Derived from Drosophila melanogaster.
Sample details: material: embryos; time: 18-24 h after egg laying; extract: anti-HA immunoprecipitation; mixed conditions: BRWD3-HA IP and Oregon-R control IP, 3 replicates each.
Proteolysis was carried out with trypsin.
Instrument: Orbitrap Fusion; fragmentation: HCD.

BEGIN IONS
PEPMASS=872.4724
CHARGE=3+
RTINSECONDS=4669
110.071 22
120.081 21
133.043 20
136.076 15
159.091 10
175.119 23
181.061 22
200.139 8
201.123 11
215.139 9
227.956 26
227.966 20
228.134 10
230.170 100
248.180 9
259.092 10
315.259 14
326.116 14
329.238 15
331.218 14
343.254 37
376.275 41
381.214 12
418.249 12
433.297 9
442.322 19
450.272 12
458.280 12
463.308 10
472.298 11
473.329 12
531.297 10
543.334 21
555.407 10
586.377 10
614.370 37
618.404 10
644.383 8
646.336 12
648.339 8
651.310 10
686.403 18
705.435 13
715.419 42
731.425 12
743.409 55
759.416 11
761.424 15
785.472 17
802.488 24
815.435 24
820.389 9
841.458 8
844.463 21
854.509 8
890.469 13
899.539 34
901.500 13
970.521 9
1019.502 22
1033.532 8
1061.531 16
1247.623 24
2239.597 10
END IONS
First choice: [TMT6plex]-SETTIEEIDIENLPPSELK[TMT6plex], probability 99%
Modified residues: a TMT 6/10/11-plex tag on the N-terminus and a TMT 6/10/11-plex tag on K19 | Formula: C109[13C]8H193N23[15N]2O41 | Intensity explained: 33% | Cleavages seen: 10 of 18 | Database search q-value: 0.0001 | Species: Drosophila melanogaster | Residues whose order the peaks leave open: S1-T4, I8-D9, I10-L13, E17-L18
Assignments: {"y1 +K[TMT6plex]": 376.28, "y3 +EL": 618.40, "y4 +S": 705.44, "y5 +P": 802.49, "y6 +P": 899.54, "y6++": 450.27, "b4": 648.34, "b5 +I": 761.42, "b6 +E": 890.47, "b7 +E": 1019.50, "b9 +ID": 1247.62, "b5-H2O": 743.41, "a2": 418.25, "intact tag": 230.17}